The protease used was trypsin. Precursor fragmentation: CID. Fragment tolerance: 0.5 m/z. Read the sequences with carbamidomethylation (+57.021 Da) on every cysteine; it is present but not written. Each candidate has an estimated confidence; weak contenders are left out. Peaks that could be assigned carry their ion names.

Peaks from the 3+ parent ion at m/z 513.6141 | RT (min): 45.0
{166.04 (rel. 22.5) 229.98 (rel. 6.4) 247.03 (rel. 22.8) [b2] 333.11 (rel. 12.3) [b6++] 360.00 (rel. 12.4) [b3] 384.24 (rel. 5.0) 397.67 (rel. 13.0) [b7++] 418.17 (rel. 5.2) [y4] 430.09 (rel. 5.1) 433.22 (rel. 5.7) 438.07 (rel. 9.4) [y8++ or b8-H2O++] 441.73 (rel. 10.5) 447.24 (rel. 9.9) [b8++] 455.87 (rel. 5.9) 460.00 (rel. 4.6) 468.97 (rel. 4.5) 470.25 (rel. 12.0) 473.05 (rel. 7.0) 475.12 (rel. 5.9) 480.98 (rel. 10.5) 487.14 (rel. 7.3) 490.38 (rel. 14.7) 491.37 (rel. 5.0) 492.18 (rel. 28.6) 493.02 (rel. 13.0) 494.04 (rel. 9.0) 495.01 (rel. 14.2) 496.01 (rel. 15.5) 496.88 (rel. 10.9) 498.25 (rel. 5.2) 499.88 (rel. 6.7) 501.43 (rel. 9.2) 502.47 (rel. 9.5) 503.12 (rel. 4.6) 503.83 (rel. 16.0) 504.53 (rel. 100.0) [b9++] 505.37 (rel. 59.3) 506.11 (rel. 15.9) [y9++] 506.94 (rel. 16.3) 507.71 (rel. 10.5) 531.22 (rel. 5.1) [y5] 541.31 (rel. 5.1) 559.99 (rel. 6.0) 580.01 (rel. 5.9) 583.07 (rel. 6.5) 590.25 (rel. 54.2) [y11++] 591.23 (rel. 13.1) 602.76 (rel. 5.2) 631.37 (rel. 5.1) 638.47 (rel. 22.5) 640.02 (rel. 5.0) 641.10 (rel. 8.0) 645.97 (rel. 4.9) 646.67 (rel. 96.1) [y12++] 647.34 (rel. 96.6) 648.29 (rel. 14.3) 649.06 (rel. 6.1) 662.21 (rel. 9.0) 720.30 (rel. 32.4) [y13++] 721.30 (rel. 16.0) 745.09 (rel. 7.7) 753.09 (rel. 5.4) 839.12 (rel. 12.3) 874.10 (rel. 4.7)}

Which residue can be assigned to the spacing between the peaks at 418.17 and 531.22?
Gap of 113.05 observed, consistent with residue mass 113.08 for leucine or isoleucine (L/I).

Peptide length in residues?
A total of 14 residues.

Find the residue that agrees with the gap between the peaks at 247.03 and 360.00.
Subtraction gives 112.97, which matches the residue mass of leucine or isoleucine (L/I) (113.08).

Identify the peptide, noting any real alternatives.
VM(+15.99)LPAHEVDLTAVK (secure, 99%)

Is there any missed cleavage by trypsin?
Missed cleavages: none.

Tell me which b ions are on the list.
b2, b3, b6, b7, b8 and b9.

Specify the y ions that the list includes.
y4, y5, y9, y11, y12 and y13.